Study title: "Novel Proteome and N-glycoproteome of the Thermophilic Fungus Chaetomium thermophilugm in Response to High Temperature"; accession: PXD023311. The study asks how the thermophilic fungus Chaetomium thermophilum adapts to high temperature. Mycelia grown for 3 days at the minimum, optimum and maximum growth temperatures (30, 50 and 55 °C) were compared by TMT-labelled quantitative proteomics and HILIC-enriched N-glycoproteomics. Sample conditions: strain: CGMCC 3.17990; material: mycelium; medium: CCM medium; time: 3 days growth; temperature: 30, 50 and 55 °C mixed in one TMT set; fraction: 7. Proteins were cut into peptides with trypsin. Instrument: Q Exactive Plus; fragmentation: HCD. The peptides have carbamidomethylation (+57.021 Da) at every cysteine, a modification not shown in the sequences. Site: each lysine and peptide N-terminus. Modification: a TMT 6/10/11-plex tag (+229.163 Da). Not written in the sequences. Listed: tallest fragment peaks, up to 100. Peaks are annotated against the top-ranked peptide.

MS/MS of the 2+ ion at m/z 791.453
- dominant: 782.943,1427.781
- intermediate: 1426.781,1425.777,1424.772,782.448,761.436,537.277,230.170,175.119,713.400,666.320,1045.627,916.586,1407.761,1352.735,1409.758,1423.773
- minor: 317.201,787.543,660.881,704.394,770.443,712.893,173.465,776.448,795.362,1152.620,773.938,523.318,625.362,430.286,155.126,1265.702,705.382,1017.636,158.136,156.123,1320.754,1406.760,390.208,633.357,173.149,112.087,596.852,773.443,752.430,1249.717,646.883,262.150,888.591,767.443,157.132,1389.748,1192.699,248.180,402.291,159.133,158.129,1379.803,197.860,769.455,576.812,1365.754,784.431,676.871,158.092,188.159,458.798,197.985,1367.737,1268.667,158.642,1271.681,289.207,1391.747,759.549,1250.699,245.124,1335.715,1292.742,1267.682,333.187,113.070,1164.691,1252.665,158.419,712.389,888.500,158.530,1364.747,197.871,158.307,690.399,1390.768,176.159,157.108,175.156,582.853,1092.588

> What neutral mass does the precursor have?
Applying (m/z − 1.00728) × 2 yields 1580.891 Da.

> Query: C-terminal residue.
Arginine, i.e. R.

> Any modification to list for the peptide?
None.

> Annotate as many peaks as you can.
175.119,y1
262.150,y2
333.187,y3
390.208,y4
537.277,y5
666.320,y6
795.362,y7
1152.620,y8
576.812,y8^2+
1265.702,y9
633.357,y9^2+
317.201,b1
430.286,b2
787.543,b3
916.586,b4
1045.627,b5
523.318,b5^2+
1192.699,b6
596.852,b6^2+
1249.717,b7
625.362,b7^2+
1320.754,b8
660.881,b8^2+
704.394,b9^2+
157.108,y1-18
158.092,y1-17
245.124,y2-17
1390.768,b9-17
289.207,a1
402.291,a2
759.549,a3
888.591,a4
1017.636,a5
782.448,prec-18^2+
782.943,prec-17^2+
112.087,immonium R-17
230.170,whole tag

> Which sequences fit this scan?
SIKEEFGASR
Conf.: 99%

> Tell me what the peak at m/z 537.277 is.
Assignment for m/z 537.277: y5, i.e. the last 5 residues (FGASR), charge 1+.

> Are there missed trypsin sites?
Total missed: 1 (after K3).

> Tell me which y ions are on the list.
y1, y2, y3, y4, y5, y6, y7, y8 and y9.

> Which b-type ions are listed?
b1, b2, b3, b4, b5, b6, b7, b8 and b9.